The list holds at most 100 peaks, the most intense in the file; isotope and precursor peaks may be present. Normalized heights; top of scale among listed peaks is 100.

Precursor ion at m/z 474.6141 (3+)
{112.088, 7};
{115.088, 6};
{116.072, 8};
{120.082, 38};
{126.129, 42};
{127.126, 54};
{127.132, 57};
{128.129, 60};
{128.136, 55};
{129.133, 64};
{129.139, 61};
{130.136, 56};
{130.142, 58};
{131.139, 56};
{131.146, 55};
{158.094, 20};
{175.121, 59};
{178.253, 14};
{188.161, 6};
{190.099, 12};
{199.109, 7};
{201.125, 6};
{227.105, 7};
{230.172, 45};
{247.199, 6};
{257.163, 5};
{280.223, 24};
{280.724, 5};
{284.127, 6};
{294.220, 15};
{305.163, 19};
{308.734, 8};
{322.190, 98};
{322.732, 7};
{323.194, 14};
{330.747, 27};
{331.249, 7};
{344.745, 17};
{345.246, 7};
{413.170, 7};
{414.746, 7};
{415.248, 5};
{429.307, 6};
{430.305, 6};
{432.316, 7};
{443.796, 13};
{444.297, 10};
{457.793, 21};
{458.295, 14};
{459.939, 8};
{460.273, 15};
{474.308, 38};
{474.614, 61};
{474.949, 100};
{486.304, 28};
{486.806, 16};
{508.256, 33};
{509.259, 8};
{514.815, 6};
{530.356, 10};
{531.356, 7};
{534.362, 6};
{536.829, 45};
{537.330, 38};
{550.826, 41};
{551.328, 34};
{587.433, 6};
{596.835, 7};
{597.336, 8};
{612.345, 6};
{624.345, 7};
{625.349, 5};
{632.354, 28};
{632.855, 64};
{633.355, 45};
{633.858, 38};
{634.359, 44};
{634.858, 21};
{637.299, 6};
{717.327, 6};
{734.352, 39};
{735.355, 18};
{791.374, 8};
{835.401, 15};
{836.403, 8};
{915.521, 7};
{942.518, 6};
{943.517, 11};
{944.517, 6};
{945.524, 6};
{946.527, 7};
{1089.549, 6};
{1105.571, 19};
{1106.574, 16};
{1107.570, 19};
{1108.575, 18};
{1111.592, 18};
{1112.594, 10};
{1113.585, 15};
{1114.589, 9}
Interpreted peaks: immonium R-NH3 112.09, immonium F 120.08, reporter ion 126.13, reporter ion 127.13, reporter ion 127.13, reporter ion 128.13, reporter ion 128.14, reporter ion 129.13, reporter ion 129.14, reporter ion 130.14, reporter ion 130.14, reporter ion 131.14, reporter ion 131.15, y1-NH3 158.09, y1 175.12, internal TP 199.11, internal PE 227.11, cleaved tag 230.17, internal PEG 284.13, b1^2+ 294.22, y2-NH3 305.16, y2 322.19, y2 isotope 323.19, b2^2+ 344.75, b2^2+ isotope 345.25, internal PEGE 413.17, b4^2+ 457.79, b4^2+ isotope 458.30, precursor^3+ 474.61, precursor^3+ isotope 474.95, b5^2+ 486.30, b5^2+ isotope 486.81, y4 508.26, y4 isotope 509.26, b6^2+ 550.83, b6^2+ isotope 551.33, b1 587.43, y5 637.30, y6-NH3 717.33, y6 734.35, y6 isotope 735.36, y7 835.40, y7 isotope 836.40
Interpretation: [+229.1629]-K[+229.1629]TPEGEFR, very high
Molecular formula: C58[13C]8H106N14[15N]2O18; Calculated mass: 1420.8080 Da; Precursor mass error: +8.8 ppm; From protein: Putative septation protein SpoVG (spoVG, B8FY54); Organism: Desulfitobacterium hafniense; Measured neutral mass: 1420.820 Da; Order not fixed by the main ion series: none

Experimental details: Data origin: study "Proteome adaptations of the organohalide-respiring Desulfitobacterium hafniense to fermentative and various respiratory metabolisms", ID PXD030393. The origin of the sample is Desulfitobacterium hafniense DCB-2. Recorded for this sample: strain: DCB-2; material: cells; extract: OFF-Gel peptide fraction; fraction: 05. Protein cleavage by trypsin. The spectra come from Orbitrap Fusion Lumos, and fragmentation was by HCD.